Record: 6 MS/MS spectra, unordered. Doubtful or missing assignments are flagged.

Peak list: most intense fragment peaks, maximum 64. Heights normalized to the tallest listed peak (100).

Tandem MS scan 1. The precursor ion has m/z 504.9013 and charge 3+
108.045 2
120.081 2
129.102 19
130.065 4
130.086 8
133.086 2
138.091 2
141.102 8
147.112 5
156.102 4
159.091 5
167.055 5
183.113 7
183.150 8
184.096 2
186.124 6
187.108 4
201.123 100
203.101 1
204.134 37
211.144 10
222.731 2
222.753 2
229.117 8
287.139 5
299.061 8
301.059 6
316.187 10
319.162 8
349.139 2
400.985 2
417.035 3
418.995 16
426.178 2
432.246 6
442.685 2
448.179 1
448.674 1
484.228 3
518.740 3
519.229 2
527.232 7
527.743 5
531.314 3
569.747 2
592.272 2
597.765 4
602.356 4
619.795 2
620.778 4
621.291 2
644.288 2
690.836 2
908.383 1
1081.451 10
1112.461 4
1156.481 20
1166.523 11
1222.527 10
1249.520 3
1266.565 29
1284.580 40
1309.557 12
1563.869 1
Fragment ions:
mz,ion
147.112,y_1
204.134,y_2
319.162,y_3
432.246,y_4
531.314,y_5
602.356,y_6
527.743,y_9++
592.272,y_10++
1284.580,y_11
229.117,b_2
1081.451,b_9
1309.557,b_11
129.102,y_1-H2O
130.086,y_1-NH3
186.124,y_2-H2O
187.108,y_2-NH3
518.740,y_9-H2O++
519.229,y_9-NH3++
1166.523,y_10-NH3
1266.565,y_11-H2O
201.123,a_2
159.091,Imm-W
Sequence: DLTEEVWAVLDGK with a calcium ion in place of two protons (+37.947 Da) (unlocalised), fairly confident
Precursor neutral mass: 1511.682 Da

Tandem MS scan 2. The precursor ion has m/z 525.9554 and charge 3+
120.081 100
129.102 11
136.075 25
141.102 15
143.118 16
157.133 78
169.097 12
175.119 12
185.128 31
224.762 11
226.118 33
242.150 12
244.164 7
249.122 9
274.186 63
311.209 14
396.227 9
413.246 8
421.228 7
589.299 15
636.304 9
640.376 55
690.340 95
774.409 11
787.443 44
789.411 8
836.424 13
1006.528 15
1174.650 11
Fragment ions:
mz,ion
175.119,y_1
274.186,y_2
690.340,y_6
789.411,y_7
413.246,b_4
640.376,b_6
787.443,b_7
226.118,b_2-NH3
396.227,b_4-NH3
157.133,AI-CO internal
185.128,AI internal
120.081,Imm-F
Sequence: (cam)-KGVAINFVTAEDVR, tentative; K(cam)GVAINFVTAEDVR, doubtful
Positional isomers that this scan does not fully resolve.
Precursor neutral mass: 1574.844 Da

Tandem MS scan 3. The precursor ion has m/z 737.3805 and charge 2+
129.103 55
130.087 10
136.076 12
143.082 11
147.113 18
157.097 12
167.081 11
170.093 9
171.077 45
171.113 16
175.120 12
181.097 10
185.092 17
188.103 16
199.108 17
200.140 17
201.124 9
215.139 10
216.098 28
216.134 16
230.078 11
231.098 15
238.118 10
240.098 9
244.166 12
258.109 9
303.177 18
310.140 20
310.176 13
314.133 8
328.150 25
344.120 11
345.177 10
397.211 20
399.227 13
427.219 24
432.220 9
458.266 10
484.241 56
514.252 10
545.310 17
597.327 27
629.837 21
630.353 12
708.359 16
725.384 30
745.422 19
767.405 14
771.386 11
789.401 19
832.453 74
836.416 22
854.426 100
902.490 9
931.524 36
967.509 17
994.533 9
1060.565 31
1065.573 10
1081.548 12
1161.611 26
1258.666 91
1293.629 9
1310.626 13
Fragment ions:
mz,ion
175.120,y_1
303.177,y_2
432.220,y_3
545.310,y_4
745.422,y_6
832.453,y_7
931.524,y_8
1060.565,y_9
1161.611,y_10
1258.666,y_11
629.837,y_11++
216.098,b_2
188.103,a_2
310.140,PTE-H2O internal
328.150,PTE internal
427.219,PTEV internal
514.252,PTEVS internal
Sequence: (cam)-ASPTEVSSILEQR, leaning
Precursor neutral mass: 1472.746 Da

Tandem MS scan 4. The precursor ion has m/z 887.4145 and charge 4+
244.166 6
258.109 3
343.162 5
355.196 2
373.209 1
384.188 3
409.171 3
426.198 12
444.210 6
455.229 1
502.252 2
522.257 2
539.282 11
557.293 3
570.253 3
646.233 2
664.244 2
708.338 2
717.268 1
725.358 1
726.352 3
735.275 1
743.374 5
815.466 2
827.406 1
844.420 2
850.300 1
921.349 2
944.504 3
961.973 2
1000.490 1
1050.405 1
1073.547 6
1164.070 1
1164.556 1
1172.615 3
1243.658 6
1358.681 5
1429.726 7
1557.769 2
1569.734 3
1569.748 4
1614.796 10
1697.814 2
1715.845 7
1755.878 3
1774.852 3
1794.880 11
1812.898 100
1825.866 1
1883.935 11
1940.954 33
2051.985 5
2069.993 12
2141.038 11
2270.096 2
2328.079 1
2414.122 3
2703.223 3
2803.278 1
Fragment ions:
mz,ion
244.166,y_2
373.209,y_3
502.252,y_4
815.466,y_6
944.504,y_7
1073.547,y_8
1172.615,y_9
1243.658,y_10
1358.681,y_11
1429.726,y_12
1557.769,y_13
1614.796,y_14
1715.845,y_15
1812.898,y_16
1883.935,y_17
1940.954,y_18
2069.993,y_19
2141.038,y_20
2270.096,y_21
2414.122,y_23
2703.223,y_26
343.162,b_3
444.210,b_4
557.293,b_5
743.374,b_6
844.420,b_7
355.196,y_3-H2O
1794.880,y_16-H2O
961.973,y_18-H2O++
2051.985,y_19-H2O
426.198,b_4-H2O
539.282,b_5-H2O
725.358,b_6-H2O
726.352,b_6-NH3
258.109,GEA internal
384.188,PTGQ internal
455.229,PTGQA internal
570.253,PTGQAD internal
Sequence: DNLTLWTSSDSGEAEGAPTGQADAVEEK(cam)KEEPK, doubtful; DNLTLWTSSDSGEAEGAPTGQADAVEEKK(cam)EEPK, doubtful
Positional isomers that this scan does not fully resolve.
Precursor neutral mass: 3545.629 Da

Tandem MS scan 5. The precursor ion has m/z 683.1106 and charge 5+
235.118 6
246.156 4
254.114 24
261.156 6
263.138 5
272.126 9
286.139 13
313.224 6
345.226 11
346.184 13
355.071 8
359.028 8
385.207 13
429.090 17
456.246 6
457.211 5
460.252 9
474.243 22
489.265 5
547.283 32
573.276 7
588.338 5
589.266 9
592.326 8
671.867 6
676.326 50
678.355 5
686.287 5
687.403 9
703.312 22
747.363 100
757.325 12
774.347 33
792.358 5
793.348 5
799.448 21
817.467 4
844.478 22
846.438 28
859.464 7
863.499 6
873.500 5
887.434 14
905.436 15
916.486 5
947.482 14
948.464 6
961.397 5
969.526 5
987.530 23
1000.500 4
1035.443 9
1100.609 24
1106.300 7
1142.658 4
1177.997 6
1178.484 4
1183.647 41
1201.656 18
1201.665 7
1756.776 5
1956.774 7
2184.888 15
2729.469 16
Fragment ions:
mz,ion
346.184,y_3
474.243,y_4
589.266,y_5
703.312,y_6
774.347,y_7
887.434,y_8
456.246,b_5
457.211,y_4-NH3
686.287,y_6-NH3
757.325,y_7-NH3
Sequence: AVGIDLGTTFSC(cam)VAVYSNDKC(cam)DIIANDQGNR and a calcium ion in place of two protons (+37.947 Da), position not fixed by the fragments, tentative
Precursor neutral mass: 3410.517 Da

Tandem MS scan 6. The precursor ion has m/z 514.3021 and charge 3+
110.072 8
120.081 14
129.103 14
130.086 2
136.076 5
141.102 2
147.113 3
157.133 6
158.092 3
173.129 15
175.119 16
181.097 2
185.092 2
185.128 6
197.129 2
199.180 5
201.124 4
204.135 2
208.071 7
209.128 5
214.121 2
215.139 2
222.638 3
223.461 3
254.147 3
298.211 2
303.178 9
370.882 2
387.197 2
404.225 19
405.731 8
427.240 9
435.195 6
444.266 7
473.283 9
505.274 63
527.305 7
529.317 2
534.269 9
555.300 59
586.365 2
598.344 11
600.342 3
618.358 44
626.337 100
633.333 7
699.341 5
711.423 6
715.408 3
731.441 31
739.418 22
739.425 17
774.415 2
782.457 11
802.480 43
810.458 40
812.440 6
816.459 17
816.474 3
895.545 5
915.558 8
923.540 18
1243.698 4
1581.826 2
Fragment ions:
mz,ion
175.119,y_1
303.178,y_3
404.225,y_4
505.274,y_5
618.358,y_6
731.441,y_7
802.480,y_8
915.558,y_9
427.240,b_3
214.121,b_3++
555.300,b_4
626.337,b_5
739.418,b_6
810.458,b_7
405.731,b_7++
923.540,b_8
158.092,y_1-NH3
387.197,y_4-NH3
600.342,y_6-H2O
527.305,a_4
598.344,a_5
711.423,a_6
895.545,a_8
157.133,AI-CO internal
185.128,AI internal
197.129,LT-H2O internal
215.139,LT internal
298.211,IAL internal
Sequence: (cam)-RVNQAIALLTTGAR, leaning
Precursor neutral mass: 1539.884 Da

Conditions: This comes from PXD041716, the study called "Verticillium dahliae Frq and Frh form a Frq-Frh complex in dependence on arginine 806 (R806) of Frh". The material is from Verticillium dahliae JR2. The sample was digested using trypsin. Recorded on Q Exactive HF. These are deconvoluted peaks, so an ion of higher charge, the precursor included, can appear at its 1+ m/z.